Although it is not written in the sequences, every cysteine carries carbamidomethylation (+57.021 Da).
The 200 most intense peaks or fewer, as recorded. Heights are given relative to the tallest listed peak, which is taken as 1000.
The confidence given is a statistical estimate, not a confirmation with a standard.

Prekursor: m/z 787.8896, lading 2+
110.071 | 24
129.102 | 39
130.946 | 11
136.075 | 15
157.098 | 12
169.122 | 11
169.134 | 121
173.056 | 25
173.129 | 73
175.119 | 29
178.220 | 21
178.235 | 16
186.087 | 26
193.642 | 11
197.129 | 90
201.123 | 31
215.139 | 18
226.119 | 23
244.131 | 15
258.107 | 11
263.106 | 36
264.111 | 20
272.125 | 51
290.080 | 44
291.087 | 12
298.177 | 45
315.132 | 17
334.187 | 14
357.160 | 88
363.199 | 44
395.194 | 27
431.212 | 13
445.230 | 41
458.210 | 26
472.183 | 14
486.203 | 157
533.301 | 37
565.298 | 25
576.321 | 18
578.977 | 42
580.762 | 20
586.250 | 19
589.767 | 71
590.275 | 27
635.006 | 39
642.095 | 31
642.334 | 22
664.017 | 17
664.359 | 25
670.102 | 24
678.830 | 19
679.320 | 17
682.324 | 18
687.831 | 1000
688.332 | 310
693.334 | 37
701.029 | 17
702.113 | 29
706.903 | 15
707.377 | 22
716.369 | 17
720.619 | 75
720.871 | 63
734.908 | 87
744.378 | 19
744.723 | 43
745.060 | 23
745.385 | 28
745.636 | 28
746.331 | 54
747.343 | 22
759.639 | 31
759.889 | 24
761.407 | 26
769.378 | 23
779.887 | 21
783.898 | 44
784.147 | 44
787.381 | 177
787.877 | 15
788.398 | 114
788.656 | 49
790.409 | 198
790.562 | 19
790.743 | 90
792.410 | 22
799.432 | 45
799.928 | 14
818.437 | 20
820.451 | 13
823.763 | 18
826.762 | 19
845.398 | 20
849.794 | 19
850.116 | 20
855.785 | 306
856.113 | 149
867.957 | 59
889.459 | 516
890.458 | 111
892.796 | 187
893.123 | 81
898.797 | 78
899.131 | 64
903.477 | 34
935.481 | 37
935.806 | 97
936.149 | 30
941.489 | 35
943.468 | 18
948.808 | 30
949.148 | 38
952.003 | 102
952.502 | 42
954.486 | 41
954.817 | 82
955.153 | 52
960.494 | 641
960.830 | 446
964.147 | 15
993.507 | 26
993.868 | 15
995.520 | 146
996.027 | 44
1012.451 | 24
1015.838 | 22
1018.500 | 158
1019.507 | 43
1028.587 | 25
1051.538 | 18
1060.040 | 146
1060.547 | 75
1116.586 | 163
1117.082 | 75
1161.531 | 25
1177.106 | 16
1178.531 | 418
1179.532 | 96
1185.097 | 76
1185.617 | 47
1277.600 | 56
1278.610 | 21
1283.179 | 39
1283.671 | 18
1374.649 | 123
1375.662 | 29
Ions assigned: 175.119 is y(1) +R, 363.199 is y(3) +ST, 533.301 is y(5) +GI, 693.334 is y(6) +C, 792.410 is y(7) +V, 889.459 is y(8) +P, 445.230 is y(8)++, 1018.500 is y(9) +E, 1178.531 is y(10) +C, 589.767 is y(10)++, 1277.600 is y(11) +V, 1374.649 is y(12) +P, 687.831 is y(12)++, 744.378 is y(13)++ +L, 201.123 is b(2) +SL, 298.177 is b(3) +P, 580.762 is y(10)-H2O++, 678.830 is y(12)-H2O++, 679.320 is y(12)-NH3++, 173.129 is a(2), 357.160 is internal PVC, 486.203 is internal PVCE, 682.324 is internal PVCEPV, 688.332 is y(12)++ M+1, 890.458 is y(8) M+1, 1019.507 is y(9) M+1, 1179.532 is y(10) M+1, 1278.610 is y(11) M+1, 1375.662 is y(12) M+1
Leading candidate: SLPVCEPVCGISTR
Match confidence: very strong, 99%
Modifications: only the fixed ones | Chemical formula: C65H111N19O22S2 | Monoisotopic mass: 1573.7592 Da | Intensity explained: 37% | Bond coverage: 11 of 13 | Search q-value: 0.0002 | Neutral mass: 1573.765 Da | Order taken from the database: G10-I11, S12-T13

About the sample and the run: Protease used: trypsin. Spectra were recorded on Orbitrap Fusion Lumos using HCD fragmentation.